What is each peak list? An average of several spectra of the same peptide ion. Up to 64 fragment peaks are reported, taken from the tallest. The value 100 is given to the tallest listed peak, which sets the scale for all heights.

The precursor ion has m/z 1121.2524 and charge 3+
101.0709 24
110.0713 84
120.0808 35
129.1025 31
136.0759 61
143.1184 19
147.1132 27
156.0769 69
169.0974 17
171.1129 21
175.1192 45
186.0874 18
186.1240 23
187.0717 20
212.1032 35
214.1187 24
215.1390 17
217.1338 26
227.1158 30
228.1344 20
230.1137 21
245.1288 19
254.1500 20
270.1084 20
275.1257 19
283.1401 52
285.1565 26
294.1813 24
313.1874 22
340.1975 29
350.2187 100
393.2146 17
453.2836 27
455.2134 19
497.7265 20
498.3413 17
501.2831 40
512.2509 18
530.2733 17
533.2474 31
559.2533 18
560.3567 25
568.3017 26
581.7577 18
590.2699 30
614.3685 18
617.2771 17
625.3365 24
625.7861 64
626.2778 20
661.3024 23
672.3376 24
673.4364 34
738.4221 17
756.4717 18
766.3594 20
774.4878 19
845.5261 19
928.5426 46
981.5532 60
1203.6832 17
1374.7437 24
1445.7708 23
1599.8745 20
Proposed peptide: VLHPLLTATQEGNYN[Deamidated]GTEGISALPFNGIILAH
Estimated probability: 0.85
Close rivals: none
Modifications: deamidation on N15; Calculated mass: 3360.7354 Da; Explained intensity: 38%; Protein's organism: Escherichia coli
Assigned peaks:
156.0769	y1
227.1158	y2
340.1975	y3
453.2836	y4
981.5532	y9
350.2187	b3
560.3567	b5
673.4364	b6
774.4878	b7
845.5261	b8
1203.6832	b11
1374.7437	b13
756.4717	b7-H2O
285.1565	int. NGI
101.0709	immonium Q
110.0713	immonium H
120.0808	immonium F
136.0759	immonium Y

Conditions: In terms of species, the sample is from Escherichia coli. The method of fragmentation was HCD.